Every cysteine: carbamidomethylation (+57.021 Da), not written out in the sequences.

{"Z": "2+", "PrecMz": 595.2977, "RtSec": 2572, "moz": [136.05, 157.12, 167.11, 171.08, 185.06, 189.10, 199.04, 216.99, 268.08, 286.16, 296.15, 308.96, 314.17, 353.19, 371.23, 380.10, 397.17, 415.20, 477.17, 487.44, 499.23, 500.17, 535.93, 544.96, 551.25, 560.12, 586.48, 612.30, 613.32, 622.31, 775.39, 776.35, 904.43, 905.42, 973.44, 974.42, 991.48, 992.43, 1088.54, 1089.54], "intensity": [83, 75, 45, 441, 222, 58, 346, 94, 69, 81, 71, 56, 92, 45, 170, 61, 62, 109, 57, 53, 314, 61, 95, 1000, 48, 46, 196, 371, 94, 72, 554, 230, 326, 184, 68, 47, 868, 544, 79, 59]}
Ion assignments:
ion	m/z
y1 +R[Label:13C(6)15N(4)]	185.06
y2 +W	371.23
y3 +Q	499.23
y4 +I	612.30
y5 +Y	775.39
y6 +E	904.43
y7 +S	991.48
y8 +P	1088.54
y8²⁺	544.96
b2 +TP	199.04
b3 +S	286.16
b4 +E	415.20
y1-H2O	167.11
y2-H2O	353.19
y7-H2O	973.44
y8-H2O²⁺	535.93
b3-H2O	268.08
b4-H2O	397.17
b5-H2O	560.12
a2	171.08
precursor-H2O²⁺	586.48
immonium Y	136.05
y3 M+1	500.17
y4 M+1	613.32
y5 M+1	776.35
y6 M+1	905.42
y7 M+1	992.43
y8 M+1	1089.54
Peptide call: TPSEYIQWR[Label:13C(6)15N(4)], 99%
PTMs: a heavy SILAC label on R9
Molecular formula: C48[13C]6H78N10[15N]4O16
Monoisotopic mass: 1188.5803 Da
Intensity explained: 90%
Backbone bonds with an ion: 8 of 8
Precursor neutral mass: 1188.581 Da
Order taken from the database: none

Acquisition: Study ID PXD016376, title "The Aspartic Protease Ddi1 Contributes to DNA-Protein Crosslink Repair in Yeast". In terms of species, the sample is from Saccharomyces cerevisiae. The study asks whether the conserved aspartic protease Ddi1 helps repair DNA-protein crosslinks in budding yeast. Chromatin from yeast lacking WSS1 and DDI1, complemented with either wild-type DDI1 or the protease-dead ddi1-D220A and treated with hydroxyurea, was compared by SILAC proteomics. Sample details: material: chromatin fraction. Proteolysis: trypsin. Acquisition details: instrument Orbitrap Fusion, fragmentation HCD. MS2 resolution: low (0.5 m/z tolerance).